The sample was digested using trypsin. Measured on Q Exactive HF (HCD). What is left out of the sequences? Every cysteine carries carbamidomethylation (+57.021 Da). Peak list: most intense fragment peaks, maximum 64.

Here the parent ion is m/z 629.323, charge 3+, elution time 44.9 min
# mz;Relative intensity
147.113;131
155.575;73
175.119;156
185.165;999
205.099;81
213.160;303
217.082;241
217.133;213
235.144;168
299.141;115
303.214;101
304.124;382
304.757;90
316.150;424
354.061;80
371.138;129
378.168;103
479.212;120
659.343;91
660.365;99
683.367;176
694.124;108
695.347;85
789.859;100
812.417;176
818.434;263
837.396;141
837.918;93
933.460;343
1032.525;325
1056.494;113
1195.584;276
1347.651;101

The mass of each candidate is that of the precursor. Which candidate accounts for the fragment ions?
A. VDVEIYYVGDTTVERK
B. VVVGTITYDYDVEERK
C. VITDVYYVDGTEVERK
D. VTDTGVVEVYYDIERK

Best fit: C

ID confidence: confident
Annotation:
ion	m/z
y1	147.113
a2	185.165
b2	213.160
internal TD	217.082
y2	303.214
internal TDV	316.150
internal DVY	378.168
internal TDVY	479.212
y5	660.365
y7	818.434
y14^2	837.396
y8	933.460
y9	1032.525
y10	1195.584